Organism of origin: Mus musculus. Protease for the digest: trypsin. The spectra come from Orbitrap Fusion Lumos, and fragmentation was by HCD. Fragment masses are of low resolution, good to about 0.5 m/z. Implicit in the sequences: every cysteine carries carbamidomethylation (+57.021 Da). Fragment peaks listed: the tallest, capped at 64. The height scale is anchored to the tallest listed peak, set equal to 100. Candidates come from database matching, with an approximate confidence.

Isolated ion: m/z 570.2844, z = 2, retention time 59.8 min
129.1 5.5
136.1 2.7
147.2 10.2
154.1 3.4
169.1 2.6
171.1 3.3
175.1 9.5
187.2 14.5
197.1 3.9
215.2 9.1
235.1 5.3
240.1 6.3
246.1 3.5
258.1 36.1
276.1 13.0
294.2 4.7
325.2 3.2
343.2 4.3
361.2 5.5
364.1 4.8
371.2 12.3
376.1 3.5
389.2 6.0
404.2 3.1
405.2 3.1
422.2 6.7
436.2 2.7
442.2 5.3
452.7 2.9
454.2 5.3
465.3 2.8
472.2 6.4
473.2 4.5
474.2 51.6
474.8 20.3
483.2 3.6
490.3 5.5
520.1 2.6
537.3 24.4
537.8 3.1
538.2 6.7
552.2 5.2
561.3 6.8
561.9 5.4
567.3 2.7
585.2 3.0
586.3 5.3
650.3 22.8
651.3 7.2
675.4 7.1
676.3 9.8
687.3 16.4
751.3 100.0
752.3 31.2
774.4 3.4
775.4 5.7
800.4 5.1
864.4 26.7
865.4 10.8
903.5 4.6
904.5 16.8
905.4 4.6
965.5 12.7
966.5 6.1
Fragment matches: {"147.2": "y1 +K", "294.2": "y2 +M(ox)", "422.2": "y3 +Q", "537.3": "y4 +D", "650.3": "y5 +I", "751.3": "y6 +T", "376.1": "y6^2", "864.4": "y7 +I", "965.5": "y8 +T", "483.2": "y8^2", "175.1": "b2 +SS", "276.1": "b3 +T", "389.2": "b4 +I", "490.3": "b5 +T", "129.1": "y1-H2O", "404.2": "y3-H2O", "405.2": "y3-NH3", "474.2": "y8-H2O^2", "258.1": "b3-H2O", "371.2": "b4-H2O", "472.2": "b5-H2O", "361.2": "a4", "561.3": "p-H2O^2", "651.3": "y5 iso1", "752.3": "y6 iso1", "865.4": "y7 iso1", "966.5": "y8 iso1"}
Best match: SSTITIDQM(ox)K 99%
Bonds covered: 8 of 9 | Protein: Programmed cell death protein 4 (Pdcd4, Q61823)